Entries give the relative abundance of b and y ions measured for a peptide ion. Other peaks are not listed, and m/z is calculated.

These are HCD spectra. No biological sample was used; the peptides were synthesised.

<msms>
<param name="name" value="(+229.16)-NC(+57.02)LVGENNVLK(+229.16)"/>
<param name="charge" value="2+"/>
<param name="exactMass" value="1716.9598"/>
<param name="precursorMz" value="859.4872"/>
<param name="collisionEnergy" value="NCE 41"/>
<mzs>344.213 376.276 489.360 504.244 588.428 617.328 702.471 716.396 773.418 816.514 902.460 1002.578 1016.503 1101.646 1130.546 1229.615</mzs>
<intensities>41 100 42 78 9 65 7 40 18 5 15 15 13 6 18 4</intensities>
<assignment>"b1+" "y1+" "y2+" "b2+" "y3+" "b3+" "y4+" "b4+" "b5+" "y5+" "b6+" "y7+" "b7+" "y8+" "b8+" "b9+"</assignment>
</msms>

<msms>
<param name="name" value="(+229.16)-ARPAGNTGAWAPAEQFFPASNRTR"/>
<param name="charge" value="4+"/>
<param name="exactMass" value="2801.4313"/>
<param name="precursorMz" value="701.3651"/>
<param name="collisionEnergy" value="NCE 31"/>
<mzs>401.220 507.592 513.288 606.328 612.318 641.846 690.373 725.891 760.884 790.413 796.402 801.433 854.442 889.442 927.976</mzs>
<intensities>14 14 14 29 29 100 29 14 71 43 29 29 29 14 14</intensities>
<assignment>"y7++" "y13+++" "b9++" "b10++" "y10++" "b11++" "b12++" "b13++" "y13++" "b14++" "y14++" "y7+" "b15++" "y15++" "b16++"</assignment>
</msms>

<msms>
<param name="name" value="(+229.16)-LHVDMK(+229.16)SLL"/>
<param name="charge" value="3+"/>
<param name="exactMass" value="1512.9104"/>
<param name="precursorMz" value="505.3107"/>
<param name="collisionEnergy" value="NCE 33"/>
<mzs>132.102 240.660 245.186 290.194 343.254 347.708 413.228 480.313 579.382 591.857 635.373 689.476 691.915 694.409 820.516 935.543</mzs>
<intensities>7 28 6 11 13 100 11 82 4 30 28 13 8 15 13 18</intensities>
<assignment>"y1+" "b2++" "y2+" "b3++" "b1+" "b4++" "b5++" "b2+" "b3+" "b6++" "b7++" "y4+" "b8++" "b4+" "y5+" "y6+"</assignment>
</msms>

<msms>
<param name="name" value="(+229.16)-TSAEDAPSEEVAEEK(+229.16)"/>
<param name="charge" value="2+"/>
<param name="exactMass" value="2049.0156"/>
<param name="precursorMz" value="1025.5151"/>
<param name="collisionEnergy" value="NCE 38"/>
<mzs>331.218 376.276 418.250 489.287 505.318 618.330 634.361 705.398 733.357 804.394 901.446 933.509 988.478 1062.552 1117.521 1149.584 1246.636 1317.674 1345.632 1416.669 1432.700</mzs>
<intensities>34 58 27 20 34 20 17 23 100 27 2 7 2 3 4 3 22 12 2 2 2</intensities>
<assignment>"b1+" "y1+" "b2+" "b3+" "y2+" "b4+" "y3+" "y4+" "b5+" "b6+" "b7+" "y6+" "b8+" "y7+" "b9+" "y8+" "y9+" "y10+" "b11+" "b12+" "y11+"</assignment>
</msms>

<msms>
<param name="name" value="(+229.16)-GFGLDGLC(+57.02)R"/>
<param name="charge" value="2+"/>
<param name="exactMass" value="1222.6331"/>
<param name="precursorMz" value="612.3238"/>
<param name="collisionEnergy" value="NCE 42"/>
<mzs>175.119 287.192 335.150 434.260 448.234 491.282 505.255 604.366 620.282 719.393 733.366 776.414 790.388 889.498 937.456</mzs>
<intensities>49 22 8 11 3 25 100 13 4 31 1 29 4 5 2</intensities>
<assignment>"y1+" "b1+" "y2+" "b2+" "y3+" "b3+" "y4+" "b4+" "y5+" "b5+" "y6+" "b6+" "y7+" "b7+" "y8+"</assignment>
</msms>

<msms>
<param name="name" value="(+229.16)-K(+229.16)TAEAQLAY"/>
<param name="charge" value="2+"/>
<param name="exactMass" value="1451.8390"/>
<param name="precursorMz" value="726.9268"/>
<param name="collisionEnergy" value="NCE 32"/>
<mzs>182.081 253.118 366.202 444.781 480.300 544.329 600.871 636.390 688.476 759.513 888.555 959.593 1087.651 1200.735</mzs>
<intensities>4 3 1 13 14 100 51 29 1 2 7 9 12 2</intensities>
<assignment>"y1+" "y2+" "y3+" "b4++" "b5++" "b6++" "b7++" "b8++" "b2+" "b3+" "b4+" "b5+" "b6+" "b7+"</assignment>
</msms>

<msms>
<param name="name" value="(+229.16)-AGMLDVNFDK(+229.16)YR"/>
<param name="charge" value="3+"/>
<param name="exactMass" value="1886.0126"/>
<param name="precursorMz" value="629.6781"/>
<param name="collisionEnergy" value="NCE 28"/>
<mzs>120.081 175.119 301.207 338.182 348.224 405.737 479.271 489.269 536.293 585.827 602.353 643.341 695.440 717.380 775.426 793.914 816.449 856.958 1192.587</mzs>
<intensities>1 6 3 1 42 2 2 3 2 100 2 1 1 29 2 3 2 4 3</intensities>
<assignment>"imm. F" "y1+" "b1+" "y2+" "y3++" "y4++" "y5++" "b3+" "y6++" "y7++" "b4+" "y8++" "y3+" "b5+" "b10++" "y11++" "b6+" "b11++" "b9+"</assignment>
</msms>